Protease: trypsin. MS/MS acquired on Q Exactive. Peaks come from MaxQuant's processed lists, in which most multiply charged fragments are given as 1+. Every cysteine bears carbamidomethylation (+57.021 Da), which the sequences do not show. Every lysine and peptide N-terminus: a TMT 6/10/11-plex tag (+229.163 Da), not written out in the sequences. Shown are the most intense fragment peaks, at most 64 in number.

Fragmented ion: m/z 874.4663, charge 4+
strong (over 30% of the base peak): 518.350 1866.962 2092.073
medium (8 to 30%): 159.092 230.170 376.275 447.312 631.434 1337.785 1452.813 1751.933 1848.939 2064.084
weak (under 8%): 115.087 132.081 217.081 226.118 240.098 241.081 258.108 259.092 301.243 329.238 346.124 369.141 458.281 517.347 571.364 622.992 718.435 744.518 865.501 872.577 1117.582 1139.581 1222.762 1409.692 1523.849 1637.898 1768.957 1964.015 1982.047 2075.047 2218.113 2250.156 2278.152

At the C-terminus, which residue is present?
Lysine, i.e. K.

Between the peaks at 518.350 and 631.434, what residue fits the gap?
Taking the difference yields 113.084, in agreement with leucine or isoleucine (L/I), residue mass 113.084.

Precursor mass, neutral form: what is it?
That works out to 3493.836 Da: (m/z − 1.00728) × 4.

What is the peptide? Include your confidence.
VELFFKDDANNDPQWSEEQLIAAK - almost certain

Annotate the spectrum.
159.092 [imm(W)] | 217.081 [SE internal] | 226.118 [PQ internal] | 230.170 [tag ion] | 240.098 [EQ-H2O internal] | 241.081 [EE-H2O internal] | 258.108 [EQ internal] | 259.092 [EE internal] | 301.243 [a1] | 329.238 [b1] | 346.124 [SEE internal] | 376.275 [y1] | 447.312 [y2] | 458.281 [b2] | 518.350 [y3] | 571.364 [b3] | 631.434 [y4] | 718.435 [b4] | 744.518 [y5] | 865.501 [b5] | 872.577 [y6] | 1139.581 [b15++] | 1222.762 [b6] | 1337.785 [b7] | 1452.813 [b8] | 1523.849 [b9] | 1637.898 [b10] | 1751.933 [b11] | 1848.939 [b12-H2O] | 1866.962 [b12] | 1964.015 [b13] | 2064.084 [a14] | 2075.047 [b14-NH3] | 2092.073 [b14] | 2250.156 [a15] | 2278.152 [b15]

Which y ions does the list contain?
y1, y2, y3, y4, y5 and y6.

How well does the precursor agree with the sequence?
The error is +0.7 ppm relative to the theoretical m/z of 874.4657.

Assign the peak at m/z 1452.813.
m/z 1452.813 is labelled b8, which refers to the first 8 residues (VELFFKDD), charge 1+.

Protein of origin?
Bifunctional phosphoribosylaminoimidazole carboxylase/phosphoribosylaminoimidazole succinocarboxamide synthetase (PAICS, P22234), residues 126 to 149.